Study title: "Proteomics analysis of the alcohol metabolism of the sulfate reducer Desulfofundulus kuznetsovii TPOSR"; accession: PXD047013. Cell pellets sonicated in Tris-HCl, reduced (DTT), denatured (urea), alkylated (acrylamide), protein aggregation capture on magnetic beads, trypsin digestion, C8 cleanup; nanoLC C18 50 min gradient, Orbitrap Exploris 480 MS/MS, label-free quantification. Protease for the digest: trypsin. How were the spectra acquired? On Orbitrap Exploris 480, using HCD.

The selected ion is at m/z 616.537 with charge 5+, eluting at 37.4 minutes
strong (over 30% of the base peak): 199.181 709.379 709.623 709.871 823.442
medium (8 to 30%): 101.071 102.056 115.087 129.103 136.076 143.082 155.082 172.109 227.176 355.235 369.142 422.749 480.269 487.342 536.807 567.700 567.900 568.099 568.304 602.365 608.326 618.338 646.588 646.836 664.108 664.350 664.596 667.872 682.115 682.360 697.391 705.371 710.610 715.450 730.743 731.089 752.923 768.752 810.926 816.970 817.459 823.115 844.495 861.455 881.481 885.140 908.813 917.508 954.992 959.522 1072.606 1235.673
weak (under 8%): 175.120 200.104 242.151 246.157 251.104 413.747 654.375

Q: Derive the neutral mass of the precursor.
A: 3077.649 Da, from (m/z − 1.00728) × 5.

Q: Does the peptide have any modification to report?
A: Nope.

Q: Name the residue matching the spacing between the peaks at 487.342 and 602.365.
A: That is a gap of 115.023, so it matches aspartate (D) (residue mass 115.027).

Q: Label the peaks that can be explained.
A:
mz,ion
175.12,y1
246.16,y2
487.34,y4
602.37,y5
715.45,y6
844.50,y7
422.75,y7^2
959.52,y8
480.27,y8^2
1072.61,y9
536.81,y9^2
1235.67,y10
618.34,y10^2
667.87,y11^2
752.92,y13^2
816.97,y14^2
654.38,y17^3
697.39,y18^3
768.75,y20^3
823.12,y21^3
861.46,y22^3
885.14,y23^3
908.81,y24^3
227.18,b2
355.24,b3
413.75,y7-18^2
199.18,a2
115.09,internal AA-28
143.08,internal AA
172.11,internal QA-28
200.10,internal QA
242.15,internal IQ
101.07,Q immonium
102.06,E immonium
136.08,Y immonium
823.44,y21^3+i

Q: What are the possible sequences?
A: LIQAADYDVEKAEKGIVYIDEIDKIAR
Confidence: confident

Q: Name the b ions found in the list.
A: b2 and b3.